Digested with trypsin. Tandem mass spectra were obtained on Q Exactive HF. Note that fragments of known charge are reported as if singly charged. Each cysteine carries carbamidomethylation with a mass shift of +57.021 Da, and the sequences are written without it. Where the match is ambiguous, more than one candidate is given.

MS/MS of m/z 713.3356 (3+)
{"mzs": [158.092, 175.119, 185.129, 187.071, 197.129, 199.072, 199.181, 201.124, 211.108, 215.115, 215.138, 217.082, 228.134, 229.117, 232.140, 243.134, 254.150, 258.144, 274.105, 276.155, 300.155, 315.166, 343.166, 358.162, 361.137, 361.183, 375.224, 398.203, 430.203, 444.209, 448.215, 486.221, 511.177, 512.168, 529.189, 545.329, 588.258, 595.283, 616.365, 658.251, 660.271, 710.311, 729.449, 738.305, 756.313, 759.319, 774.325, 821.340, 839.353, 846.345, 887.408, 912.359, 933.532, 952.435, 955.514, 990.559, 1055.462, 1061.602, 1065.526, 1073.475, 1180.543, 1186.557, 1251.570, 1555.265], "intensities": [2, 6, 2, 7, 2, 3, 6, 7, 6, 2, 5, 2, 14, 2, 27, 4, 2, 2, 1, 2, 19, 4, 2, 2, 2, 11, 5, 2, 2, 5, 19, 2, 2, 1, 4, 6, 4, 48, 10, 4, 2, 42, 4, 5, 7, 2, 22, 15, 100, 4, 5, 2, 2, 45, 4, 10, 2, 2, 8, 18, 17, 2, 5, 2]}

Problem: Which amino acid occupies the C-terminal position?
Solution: Residue: arginine (R).

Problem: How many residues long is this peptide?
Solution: Number of residues: 20.

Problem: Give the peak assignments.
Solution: 175.119 = y1 +R, 232.140 = y2 +G, 361.183 = y3 +E, 448.215 = y4 +S, 595.283 = y5 +F, 710.311 = y6 +D, 839.353 = y7 +E, 952.435 = y8 +I, 1065.526 = y9 +L, 1180.543 = y10 +D, 228.134 = b2 +VQ, 315.166 = b3 +S, 588.258 = b6 +TGD, 774.325 = b8 +GE, 887.408 = b9 +L, 1073.475 = b11 +AD, 1186.557 = b12 +L, 158.092 = y1-NH3, 215.115 = y2-NH3, 430.203 = y4-H2O, 821.340 = y7-H2O, 211.108 = b2-NH3, 398.203 = b4-H2O, 756.313 = b8-H2O, 1055.462 = b11-H2O, 185.129 = internal-LA, 187.071 = internal-GE, 199.072 = internal-SE-H2O, 201.124 = internal-DL-CO, 215.138 = internal-EL-CO, 217.082 = internal-SE, 229.117 = internal-DL, 243.134 = internal-EL, 274.105 = internal-TGD, 300.155 = internal-GEL, 358.162 = internal-IED, 361.137 = internal-STGD

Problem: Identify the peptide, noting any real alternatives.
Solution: {"VQSTGDGELADLIEDFSEGR": 0.99}

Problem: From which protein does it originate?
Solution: Uncharacterized protein (BJF96_g4791, A0AA45ALK4), residues 61 to 80; the same sequence is also encoded elsewhere (other genes: 1).

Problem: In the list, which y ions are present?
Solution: y1, y2, y3, y4, y5, y6, y7, y8, y9 and y10.

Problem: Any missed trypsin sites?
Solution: None.